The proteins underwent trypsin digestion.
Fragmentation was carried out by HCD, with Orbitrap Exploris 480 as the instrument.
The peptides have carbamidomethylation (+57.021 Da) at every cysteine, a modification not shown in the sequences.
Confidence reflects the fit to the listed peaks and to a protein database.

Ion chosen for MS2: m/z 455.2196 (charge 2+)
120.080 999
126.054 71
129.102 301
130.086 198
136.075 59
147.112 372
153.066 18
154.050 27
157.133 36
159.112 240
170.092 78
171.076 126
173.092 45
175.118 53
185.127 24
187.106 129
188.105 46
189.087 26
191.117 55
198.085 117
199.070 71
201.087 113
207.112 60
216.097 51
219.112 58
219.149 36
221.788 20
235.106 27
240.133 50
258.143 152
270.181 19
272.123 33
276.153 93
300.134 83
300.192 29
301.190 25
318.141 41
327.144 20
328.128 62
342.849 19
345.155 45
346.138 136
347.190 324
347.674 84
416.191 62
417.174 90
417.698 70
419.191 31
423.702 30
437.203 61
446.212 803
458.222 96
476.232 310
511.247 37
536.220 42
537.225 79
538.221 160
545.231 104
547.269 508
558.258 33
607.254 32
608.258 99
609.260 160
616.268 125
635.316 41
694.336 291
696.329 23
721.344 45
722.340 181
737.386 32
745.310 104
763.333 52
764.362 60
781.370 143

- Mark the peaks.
  120.080  immonium F
129.102  y(1)-H2O
130.086  y(1)-NH3
147.112  y(1)
173.092  internal AE-CO
188.105  a(2)
191.117  internal FA-CO
198.085  b(2)-H2O
199.070  b(2)-NH3
201.087  internal AE
207.112  internal SF-CO
216.097  b(2)
219.112  internal FA
235.106  internal SF
258.143  y(2)-H2O
272.123  internal AEA
276.153  y(2)
345.155  b(3)-H2O
346.138  b(3)-NH3
347.190  y(3)
347.674  y(6)^2
416.191  b(4)-H2O
417.174  b(4)-NH3
419.191  internal FAEA
446.212  prec-H2O^2
458.222  y(4)-H2O
476.232  y(4)
545.231  b(5)-H2O
547.269  y(5)
616.268  b(6)-H2O
694.336  y(6)
745.310  b(7)-H2O
781.370  y(7)

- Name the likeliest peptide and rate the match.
  QSFAEAEK, probability 99%